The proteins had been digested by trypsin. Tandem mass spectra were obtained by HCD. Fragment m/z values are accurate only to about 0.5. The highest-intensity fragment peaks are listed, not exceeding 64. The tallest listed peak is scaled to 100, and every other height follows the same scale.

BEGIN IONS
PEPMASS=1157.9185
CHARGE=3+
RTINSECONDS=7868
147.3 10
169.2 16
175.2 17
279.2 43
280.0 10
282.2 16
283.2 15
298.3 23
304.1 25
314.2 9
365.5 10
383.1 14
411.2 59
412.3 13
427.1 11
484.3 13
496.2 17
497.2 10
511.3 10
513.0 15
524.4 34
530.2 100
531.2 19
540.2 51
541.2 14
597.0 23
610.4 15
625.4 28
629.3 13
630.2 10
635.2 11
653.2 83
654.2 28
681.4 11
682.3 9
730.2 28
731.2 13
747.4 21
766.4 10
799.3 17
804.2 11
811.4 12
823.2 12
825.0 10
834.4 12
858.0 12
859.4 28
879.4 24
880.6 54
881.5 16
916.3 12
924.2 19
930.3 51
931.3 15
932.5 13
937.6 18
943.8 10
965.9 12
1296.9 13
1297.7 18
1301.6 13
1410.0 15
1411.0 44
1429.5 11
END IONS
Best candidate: LPAELEPEPSGEPK[+57.0215]LDVALEAAVEAETVPEER
Confidence: weak
Identified fragments:
530.2  y4
653.2  b6
411.2  b4
880.6  b16^2+
930.3  y8
524.4  b5
730.2  y6
625.4  a6 or b12^2+
654.2  b6 isotope
859.4  y7
304.1  y2
879.4  b8
531.2  y4 isotope
175.2  y1
282.2  b3
931.3  y8 isotope
1410.0  y26^2+
412.3  b4 isotope
629.3  y5
731.2  y6 isotope
965.9  b18^2+
823.2  b15^2+
1429.5  y13
766.4  b14^2+